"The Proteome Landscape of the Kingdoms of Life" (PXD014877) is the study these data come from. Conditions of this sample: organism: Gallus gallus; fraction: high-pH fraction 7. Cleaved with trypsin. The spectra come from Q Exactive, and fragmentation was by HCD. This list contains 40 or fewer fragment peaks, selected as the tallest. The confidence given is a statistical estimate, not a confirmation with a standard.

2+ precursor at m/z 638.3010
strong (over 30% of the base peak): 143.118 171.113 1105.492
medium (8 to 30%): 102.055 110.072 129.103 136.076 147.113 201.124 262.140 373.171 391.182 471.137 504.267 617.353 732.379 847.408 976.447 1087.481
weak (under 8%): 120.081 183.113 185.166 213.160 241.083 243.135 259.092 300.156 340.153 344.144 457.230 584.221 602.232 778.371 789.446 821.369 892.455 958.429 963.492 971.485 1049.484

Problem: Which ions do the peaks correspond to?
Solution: imm(E) = 102.06 | y1-18 = 129.10 | a2 = 143.12 | y1 = 147.11 | b2 = 171.11 | int EE-18 = 241.08 | int IE = 243.14 | int EE = 259.09 | y2 = 262.14 | b3 = 300.16 | int DDL = 344.14 | y3-18 = 373.17 | y3 = 391.18 | int DDLI = 457.23 | y4 = 504.27 | y5 = 617.35 | y6 = 732.38 | y7 = 847.41 | y8-18 = 958.43 | y8 = 976.45 | y9-18 = 1087.48 | y9 = 1105.49

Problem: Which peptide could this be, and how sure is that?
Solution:
1. GIEEDDLIEDK | very high, 99%